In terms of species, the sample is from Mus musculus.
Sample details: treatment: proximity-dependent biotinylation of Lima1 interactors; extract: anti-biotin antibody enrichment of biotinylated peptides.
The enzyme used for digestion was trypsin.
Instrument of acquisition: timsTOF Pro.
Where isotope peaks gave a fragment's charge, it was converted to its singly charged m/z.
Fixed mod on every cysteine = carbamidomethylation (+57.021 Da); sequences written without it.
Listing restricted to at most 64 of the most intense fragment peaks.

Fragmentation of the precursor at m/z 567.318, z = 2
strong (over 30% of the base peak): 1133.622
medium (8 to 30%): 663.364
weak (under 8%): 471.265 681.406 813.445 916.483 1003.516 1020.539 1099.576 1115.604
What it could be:
#1 LSNRPIMFR (very likely, 90%)
Elemental formula: C50H84N16O12S | Calculated monoisotopic mass: 1132.6175 Da | Share of listed intensity explained: 94% | Backbone bonds with an ion: 3 of 8 | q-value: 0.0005 | Protein match: Ras GTPase-activating protein-binding protein 1 (G3bp1, P97855) | Protein positions: 393-401 | Taxon: Mus musculus | Observed mass: 1132.621 Da | Specificity: one end was not made by the enzyme
Ion assignments:
b4+: 471.265
y5+: 663.364
b6+: 681.406
y7-NH3+: 916.483
y8-NH3+: 1003.516
y8+: 1020.539
precursor+: 1133.622